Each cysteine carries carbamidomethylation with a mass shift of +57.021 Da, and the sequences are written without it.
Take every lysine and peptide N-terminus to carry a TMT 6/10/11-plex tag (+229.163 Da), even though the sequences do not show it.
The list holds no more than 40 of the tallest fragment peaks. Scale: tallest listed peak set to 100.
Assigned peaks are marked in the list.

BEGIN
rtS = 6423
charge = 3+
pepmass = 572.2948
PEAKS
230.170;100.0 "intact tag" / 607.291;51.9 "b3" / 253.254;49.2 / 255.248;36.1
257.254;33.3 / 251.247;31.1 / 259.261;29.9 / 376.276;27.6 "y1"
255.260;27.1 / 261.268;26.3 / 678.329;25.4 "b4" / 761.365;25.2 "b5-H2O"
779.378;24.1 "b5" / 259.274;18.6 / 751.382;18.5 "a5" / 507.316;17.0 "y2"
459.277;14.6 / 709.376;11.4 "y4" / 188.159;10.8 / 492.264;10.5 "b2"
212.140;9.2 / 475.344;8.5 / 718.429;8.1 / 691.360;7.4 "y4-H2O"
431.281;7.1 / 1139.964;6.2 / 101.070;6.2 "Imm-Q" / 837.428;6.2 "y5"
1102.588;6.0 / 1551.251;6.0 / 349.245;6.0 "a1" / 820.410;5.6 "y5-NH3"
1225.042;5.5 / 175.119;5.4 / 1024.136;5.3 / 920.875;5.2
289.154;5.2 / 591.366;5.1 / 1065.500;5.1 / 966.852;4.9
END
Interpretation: FDDATVQSDMK (0.99)
Mods: only the fixed ones
Theoretical neutral mass: 1713.8649 Da
Mass error: -1.4 ppm
Matched intensity: 48%
Bond coverage: 8 of 10
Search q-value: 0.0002
Precursor neutral mass: 1713.863 Da
Order not fixed by the main ion series: F1-D2, S8-D9

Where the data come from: Organism(s): Mytilus galloprovincialis. Sample conditions: material: oocytes; multiplexed conditions: seawater control, DMSO 1.5 M, ethylene glycol 1.5 M, each cryoprotectant with flash freezing or monitored slow freezing; fraction: 3. The digest was prepared with trypsin. Recorded on LTQ Orbitrap Elite.